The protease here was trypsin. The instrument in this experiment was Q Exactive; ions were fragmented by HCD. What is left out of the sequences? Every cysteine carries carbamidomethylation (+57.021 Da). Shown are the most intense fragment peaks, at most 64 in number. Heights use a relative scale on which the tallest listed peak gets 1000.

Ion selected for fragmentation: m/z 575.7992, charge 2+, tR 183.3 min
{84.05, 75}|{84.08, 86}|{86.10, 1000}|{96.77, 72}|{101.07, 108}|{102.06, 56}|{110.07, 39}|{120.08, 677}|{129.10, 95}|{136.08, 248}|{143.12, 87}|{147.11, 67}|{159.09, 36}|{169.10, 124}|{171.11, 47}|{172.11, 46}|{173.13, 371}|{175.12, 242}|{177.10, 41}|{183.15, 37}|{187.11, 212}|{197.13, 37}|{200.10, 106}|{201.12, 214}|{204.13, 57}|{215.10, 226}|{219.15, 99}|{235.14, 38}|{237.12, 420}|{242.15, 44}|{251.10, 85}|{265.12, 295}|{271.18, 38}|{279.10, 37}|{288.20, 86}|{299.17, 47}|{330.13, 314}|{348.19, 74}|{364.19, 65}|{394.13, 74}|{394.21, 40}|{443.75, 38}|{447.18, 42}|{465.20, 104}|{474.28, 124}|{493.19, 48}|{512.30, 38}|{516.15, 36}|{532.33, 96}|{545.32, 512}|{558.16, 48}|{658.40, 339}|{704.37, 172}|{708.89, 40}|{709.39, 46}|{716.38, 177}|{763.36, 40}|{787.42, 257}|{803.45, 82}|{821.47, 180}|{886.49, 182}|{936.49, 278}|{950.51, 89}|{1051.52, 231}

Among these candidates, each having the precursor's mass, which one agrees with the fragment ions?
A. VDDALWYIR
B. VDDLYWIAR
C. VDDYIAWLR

C
Matched b and y ions stand at 7 for A, 7 for B and 11 for C.

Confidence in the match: 0.99
Peak identities: immonium L/I at 86.10 | y4 at 545.32 | y5 at 658.40 | b3 at 330.13 | y7 at 936.49 | immonium Y at 136.08 | y1 at 175.12 | y8 at 1051.52 | b2 at 215.10 | a2 at 187.11 | y6 at 821.47 | y3 at 474.28 | a4 at 465.20 | y2 at 288.20 | internal DY-CO at 251.10 | internal YIA at 348.19 | internal DDY at 394.13 | b4 at 493.19 | y2-NH3 at 271.18 | internal DY at 279.10 | immonium W at 159.09